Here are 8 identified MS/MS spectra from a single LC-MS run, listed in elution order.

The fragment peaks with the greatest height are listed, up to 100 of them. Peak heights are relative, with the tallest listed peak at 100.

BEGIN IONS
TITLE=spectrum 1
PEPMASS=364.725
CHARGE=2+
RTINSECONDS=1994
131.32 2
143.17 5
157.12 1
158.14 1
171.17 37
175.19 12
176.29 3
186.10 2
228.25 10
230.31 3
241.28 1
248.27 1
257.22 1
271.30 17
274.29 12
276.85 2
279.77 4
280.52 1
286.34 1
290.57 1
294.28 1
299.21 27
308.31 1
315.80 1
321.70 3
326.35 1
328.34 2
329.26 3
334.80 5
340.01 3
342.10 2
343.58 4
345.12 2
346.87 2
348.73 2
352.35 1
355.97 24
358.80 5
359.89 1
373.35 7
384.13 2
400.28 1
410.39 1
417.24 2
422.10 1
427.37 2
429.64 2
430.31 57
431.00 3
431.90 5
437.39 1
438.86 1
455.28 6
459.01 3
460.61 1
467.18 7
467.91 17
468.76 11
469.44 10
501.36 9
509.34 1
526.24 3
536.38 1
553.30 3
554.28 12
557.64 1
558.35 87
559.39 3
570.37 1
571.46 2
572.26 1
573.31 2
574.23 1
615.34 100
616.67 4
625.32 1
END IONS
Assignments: a2 143.17, b2 171.17, y1 175.19, b3 228.25, y2 274.29, b4 299.21, precursor-H2O++ 355.97, y3 373.35, y4 430.31, b6 455.28, y5 501.36, b7 554.28, y6 558.35, y6 iso1 559.39, y7 615.34
Sequence: IGGAGVVR - 99%

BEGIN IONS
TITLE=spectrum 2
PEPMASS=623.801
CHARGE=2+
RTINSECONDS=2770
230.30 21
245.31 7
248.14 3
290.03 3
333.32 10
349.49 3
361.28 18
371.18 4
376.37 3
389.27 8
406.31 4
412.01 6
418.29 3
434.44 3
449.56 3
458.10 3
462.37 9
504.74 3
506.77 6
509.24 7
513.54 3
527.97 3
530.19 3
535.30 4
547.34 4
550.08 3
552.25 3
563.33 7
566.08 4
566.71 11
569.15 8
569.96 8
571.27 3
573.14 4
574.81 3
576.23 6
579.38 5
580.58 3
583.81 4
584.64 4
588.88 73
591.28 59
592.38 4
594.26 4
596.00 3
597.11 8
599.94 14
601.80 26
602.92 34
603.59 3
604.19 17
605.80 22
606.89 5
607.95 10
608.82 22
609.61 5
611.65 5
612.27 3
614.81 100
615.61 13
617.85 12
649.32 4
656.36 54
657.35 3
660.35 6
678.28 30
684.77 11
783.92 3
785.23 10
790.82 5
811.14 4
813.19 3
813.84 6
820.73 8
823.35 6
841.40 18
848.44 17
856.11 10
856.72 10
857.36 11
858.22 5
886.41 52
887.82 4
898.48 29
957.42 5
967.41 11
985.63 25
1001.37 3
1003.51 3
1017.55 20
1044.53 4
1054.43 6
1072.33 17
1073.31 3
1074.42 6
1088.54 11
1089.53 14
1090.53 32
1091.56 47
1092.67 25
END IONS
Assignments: a1 333.32, b1 361.28, y4 406.31, b2 462.37, y5-NH3 552.25, a3 563.33, y5 569.15, b3 591.28, b3 iso1 592.38, precursor-H2O++ 614.81, y6 656.36, y6 iso1 657.35, b4-H2O 660.35, b4 678.28, y7 785.23, b5-H2O 823.35, b5 841.40, y8 886.41, b6 898.48, b7-H2O 967.41, a8 1044.53, b8-H2O 1054.43
Sequence: [+229.1629]-MTESYGSSR - 99%

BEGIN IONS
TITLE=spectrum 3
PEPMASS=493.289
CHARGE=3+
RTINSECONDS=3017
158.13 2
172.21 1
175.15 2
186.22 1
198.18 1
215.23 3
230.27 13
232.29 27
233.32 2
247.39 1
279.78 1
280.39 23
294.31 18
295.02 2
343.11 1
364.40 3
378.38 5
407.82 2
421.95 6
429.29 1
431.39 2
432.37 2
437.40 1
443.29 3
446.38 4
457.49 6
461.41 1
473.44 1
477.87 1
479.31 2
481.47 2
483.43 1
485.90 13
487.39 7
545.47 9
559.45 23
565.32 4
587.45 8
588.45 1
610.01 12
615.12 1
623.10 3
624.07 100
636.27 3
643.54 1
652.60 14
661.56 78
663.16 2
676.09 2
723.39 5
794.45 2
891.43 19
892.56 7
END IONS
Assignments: y1-NH3 158.13, y1 175.15, y2-NH3 215.23, y2 232.29, b1++ 294.31, b3++ 378.38, b4++ 421.95, y9++ 446.38, b5++ 457.49, b6++ 485.90, precursor-H2O+++ 487.39, a1 or b7++ 559.45, y5 565.32, b1 587.45, b1 iso1 588.45, b8++ 624.07, y6 636.27, b9++ 652.60, y7 723.39, y8 794.45, y9 891.43, y9 iso1 892.56
Sequence: [+229.1629]-K[+229.1629]PASAGFEGR - 99%

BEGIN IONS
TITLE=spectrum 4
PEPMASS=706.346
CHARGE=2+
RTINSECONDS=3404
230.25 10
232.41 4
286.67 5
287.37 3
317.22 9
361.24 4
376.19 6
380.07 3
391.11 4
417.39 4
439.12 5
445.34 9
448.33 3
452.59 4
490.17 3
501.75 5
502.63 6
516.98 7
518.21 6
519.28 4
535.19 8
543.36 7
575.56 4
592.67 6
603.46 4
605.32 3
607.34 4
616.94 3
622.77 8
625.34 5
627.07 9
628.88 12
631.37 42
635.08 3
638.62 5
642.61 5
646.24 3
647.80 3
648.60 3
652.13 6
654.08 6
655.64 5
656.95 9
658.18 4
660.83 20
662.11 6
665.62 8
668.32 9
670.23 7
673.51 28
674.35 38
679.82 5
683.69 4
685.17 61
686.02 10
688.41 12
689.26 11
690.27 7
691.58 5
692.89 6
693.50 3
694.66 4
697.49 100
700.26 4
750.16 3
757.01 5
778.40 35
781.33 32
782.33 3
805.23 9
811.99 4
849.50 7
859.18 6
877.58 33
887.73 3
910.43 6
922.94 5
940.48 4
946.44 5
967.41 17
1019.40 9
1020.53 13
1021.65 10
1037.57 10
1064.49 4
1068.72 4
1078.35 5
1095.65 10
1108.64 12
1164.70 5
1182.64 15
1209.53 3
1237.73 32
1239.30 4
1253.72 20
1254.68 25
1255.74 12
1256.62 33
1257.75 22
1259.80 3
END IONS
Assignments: b1 317.22, a2 417.39, b2 445.34, y4 535.19, a4 603.46, b4 631.37, precursor-H2O++ 697.49, b5 778.40, y6 781.33, y6 iso1 782.33, b6 877.58, y7 910.43, y8 967.41, b7-NH3 1020.53, b7-NH3 iso1 1021.65, b7 1037.57, y9 1095.65, b8 1108.64, b9 1237.73
Sequence: [+229.1629]-SQGEFVC[+57.0215]AER - 99%

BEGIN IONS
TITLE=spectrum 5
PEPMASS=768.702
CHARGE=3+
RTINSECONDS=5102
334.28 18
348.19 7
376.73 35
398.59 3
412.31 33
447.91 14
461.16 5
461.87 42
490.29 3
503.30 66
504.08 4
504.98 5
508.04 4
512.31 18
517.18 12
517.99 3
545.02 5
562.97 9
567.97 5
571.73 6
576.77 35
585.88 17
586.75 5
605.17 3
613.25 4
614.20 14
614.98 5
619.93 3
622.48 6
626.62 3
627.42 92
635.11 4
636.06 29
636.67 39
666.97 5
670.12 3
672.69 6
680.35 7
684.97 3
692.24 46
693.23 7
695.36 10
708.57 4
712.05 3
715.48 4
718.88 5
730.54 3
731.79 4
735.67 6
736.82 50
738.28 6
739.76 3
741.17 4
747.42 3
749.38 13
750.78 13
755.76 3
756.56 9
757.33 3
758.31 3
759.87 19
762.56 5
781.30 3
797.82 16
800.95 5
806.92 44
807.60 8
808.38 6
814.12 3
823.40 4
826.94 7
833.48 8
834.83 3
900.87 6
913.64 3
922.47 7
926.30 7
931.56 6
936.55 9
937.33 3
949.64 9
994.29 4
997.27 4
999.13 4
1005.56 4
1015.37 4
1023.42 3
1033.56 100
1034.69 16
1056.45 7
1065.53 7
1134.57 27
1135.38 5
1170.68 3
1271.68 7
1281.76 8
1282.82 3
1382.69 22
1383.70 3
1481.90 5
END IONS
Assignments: b5++ 376.73, b6++ 412.31, b7++ 461.87, b8++ 512.31, y9++ 517.18, y10++ 567.97, b9-H2O++ 576.77, b9++ 585.88, b10-H2O++ 627.42, b10++ 636.67, b11++ 684.97, y6 or y12++ 692.24, b4 695.36, b12++ 749.38, b13++ 806.92, b6 823.40, y8 936.55, b8-H2O 1005.56, y9 1033.56, y9 iso1 1034.69, b18++ 1065.53, y10 1134.57, y10 iso1 1135.38, b9 1170.68, b10 1271.68, y11 1281.76, y11 iso1 1282.82, y12 1382.69, y12 iso1 1383.70
Sequence: [+229.1629]-AC[+57.0215]PHGAVTFTPEN[+0.9840]GPTFDR - 99%

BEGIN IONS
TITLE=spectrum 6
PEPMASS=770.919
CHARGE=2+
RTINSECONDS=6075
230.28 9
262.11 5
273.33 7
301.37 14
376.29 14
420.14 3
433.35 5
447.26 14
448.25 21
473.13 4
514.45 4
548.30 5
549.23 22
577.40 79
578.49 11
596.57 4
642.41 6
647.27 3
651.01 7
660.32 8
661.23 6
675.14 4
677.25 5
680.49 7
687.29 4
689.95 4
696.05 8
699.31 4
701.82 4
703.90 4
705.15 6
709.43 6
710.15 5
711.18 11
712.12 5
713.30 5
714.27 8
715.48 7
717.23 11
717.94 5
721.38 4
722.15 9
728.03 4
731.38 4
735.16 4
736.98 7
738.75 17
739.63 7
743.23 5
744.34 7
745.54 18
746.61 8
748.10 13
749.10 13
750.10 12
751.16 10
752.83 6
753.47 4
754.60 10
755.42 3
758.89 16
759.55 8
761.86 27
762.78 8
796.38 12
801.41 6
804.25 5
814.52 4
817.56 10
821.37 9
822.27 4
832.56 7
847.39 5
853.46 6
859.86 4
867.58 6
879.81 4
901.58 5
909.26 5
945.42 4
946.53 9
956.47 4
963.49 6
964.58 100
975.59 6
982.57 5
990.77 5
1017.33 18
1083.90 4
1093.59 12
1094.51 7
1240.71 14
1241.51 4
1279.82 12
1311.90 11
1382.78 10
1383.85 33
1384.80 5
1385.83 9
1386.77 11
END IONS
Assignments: a1 273.33, b1 301.37, y1 376.29, y2 447.26, b2 448.25, a3 549.23, b3 577.40, y4 709.43, b5 745.54, b5 iso1 746.61, precursor-H2O++ 761.86, y5 796.38, b6-H2O 814.52, b6 832.56, y6 867.58, b7 963.49, y7 964.58, y8 1093.59, y9 1240.71, y9 iso1 1241.51
Sequence: [+229.1629]-AFEPASMMAK[+229.1629] - 99%

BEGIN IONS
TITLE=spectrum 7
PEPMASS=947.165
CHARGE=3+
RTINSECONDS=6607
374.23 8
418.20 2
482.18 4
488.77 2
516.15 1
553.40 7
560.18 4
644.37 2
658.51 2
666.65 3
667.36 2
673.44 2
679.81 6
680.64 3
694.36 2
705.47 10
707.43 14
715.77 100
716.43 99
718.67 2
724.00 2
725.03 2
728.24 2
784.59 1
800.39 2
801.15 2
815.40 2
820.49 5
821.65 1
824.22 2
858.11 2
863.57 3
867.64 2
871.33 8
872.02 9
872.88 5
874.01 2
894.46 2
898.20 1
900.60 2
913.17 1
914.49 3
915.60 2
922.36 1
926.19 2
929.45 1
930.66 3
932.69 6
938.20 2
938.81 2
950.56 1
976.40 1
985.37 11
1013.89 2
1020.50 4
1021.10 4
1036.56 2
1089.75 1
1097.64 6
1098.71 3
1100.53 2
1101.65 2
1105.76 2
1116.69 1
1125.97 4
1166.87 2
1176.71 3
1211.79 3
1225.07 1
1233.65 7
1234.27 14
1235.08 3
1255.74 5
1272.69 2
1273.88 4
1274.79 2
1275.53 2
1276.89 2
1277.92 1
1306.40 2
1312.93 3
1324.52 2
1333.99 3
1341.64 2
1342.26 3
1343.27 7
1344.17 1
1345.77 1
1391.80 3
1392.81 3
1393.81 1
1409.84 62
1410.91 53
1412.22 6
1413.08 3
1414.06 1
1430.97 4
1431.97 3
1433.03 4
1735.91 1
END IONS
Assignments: y3 374.23, b2 418.20, b8++ 553.40, b4 560.18, b10++ 658.51, y13++ 705.47, b5 707.43, b11++ 715.77, b6 820.49, b6 iso1 821.65, b14++ 872.02, b16++ 985.37, b17++ 1020.50, y10 1097.64, y10 iso1 1098.71, b8 1105.76, b19++ 1125.97, b21++ 1233.65, y13 1409.84, y13 iso1 1410.91, b11 1430.97, b11 iso1 1431.97
Sequence: [+229.1629]-TSAAFLERPLDPTNPQ[+0.9840]APLTDAQR - 95%

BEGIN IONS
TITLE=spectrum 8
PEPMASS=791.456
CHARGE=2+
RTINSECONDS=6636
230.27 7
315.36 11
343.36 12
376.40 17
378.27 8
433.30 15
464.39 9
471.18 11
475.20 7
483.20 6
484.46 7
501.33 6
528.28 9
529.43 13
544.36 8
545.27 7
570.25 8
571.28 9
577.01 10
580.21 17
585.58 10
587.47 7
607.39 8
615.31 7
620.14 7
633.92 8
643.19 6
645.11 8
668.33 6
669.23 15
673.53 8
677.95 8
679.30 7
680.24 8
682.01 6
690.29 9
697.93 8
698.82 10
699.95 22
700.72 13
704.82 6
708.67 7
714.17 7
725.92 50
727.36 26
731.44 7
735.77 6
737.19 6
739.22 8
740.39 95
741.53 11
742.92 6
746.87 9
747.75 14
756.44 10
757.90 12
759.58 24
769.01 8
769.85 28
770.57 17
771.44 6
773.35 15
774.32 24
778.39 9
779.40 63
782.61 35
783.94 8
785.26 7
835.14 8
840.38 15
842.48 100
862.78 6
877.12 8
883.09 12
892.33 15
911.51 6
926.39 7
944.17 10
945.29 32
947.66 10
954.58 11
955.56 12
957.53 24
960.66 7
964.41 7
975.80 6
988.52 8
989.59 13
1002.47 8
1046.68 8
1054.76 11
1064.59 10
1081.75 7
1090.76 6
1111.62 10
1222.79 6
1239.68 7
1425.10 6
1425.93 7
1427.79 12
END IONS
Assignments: a1 315.36, b1 343.36, y1 376.40, y2 433.30, b2 471.18, b3 528.28, y3 580.21, b4-H2O 607.39, y4 679.30, b5 740.39, b5 iso1 741.53, precursor-H2O++ 782.61, y5 842.48, y6 957.53, b7 1002.47, y8 1111.62, y9 1239.68
Sequence: [+229.1629]-IQGPN[+0.9840]YVFGK[+229.1629] - 99%

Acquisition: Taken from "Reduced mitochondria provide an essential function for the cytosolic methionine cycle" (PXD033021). The biological source of the sample is Paratrimastix pyriformis. Sample details: material: cells; tmt channels: differential centrifugation subcellular fractions (LOPIT). Proteins were cut into peptides with trypsin. The fragmentation method was CID, and the measurements were made on Orbitrap Fusion. Fragment m/z values are accurate only to about 0.5.